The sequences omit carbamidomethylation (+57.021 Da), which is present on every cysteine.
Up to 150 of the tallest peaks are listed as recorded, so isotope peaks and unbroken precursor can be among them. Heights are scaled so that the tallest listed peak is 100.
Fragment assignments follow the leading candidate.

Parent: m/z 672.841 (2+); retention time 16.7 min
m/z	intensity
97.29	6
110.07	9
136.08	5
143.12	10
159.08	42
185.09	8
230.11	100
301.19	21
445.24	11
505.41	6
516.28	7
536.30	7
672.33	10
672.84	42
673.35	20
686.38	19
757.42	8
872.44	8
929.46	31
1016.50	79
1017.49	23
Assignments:
230.11 b3
1016.50 y12
159.08 b2
672.84 precursor²⁺
929.46 y11
301.19 y3
673.35 precursor²⁺ M+1
686.38 y8
445.24 y5
757.42 y9
872.44 y10
516.28 y6
Call: TGAVSGDAGIAGSGPK (prob. 99%)
PTMs: none
Bond coverage: 10 of 15
Protein: LPS export ABC transporter periplasmic protein LptC (CCNA_01226, A0A0H3C7M2)
Protein positions: 164-179
Precursor neutral mass: 1343.667 Da
Order not shown by the fragments: T1-G2, G9-I10, G12-S13, G14-K16

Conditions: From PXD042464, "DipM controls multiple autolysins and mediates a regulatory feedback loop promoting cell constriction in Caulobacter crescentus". Sample organism: Caulobacter vibrioides. The protease here was trypsin. Run on Q Exactive Plus, fragmented with HCD.